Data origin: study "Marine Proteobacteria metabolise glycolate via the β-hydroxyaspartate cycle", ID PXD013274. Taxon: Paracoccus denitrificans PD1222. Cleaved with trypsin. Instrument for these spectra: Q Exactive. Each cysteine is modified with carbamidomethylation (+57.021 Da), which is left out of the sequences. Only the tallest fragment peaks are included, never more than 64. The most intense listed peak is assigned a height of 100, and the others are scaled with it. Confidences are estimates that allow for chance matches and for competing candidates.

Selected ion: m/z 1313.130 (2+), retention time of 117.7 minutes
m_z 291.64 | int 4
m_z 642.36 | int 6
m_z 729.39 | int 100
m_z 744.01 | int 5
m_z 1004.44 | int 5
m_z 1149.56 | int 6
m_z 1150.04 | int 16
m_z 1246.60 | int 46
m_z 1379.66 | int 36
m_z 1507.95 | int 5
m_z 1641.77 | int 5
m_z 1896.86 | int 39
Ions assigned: y6 (642.36) | y7 (729.39) | y9 (1004.44) | b10 (1246.60) | y12 (1379.66) | y14 (1641.77) | b15 (1896.86)
Ranking:
* VLDELREEFDYIVCDSPAGIER	0.60
Neutral mass: 2624.245 Da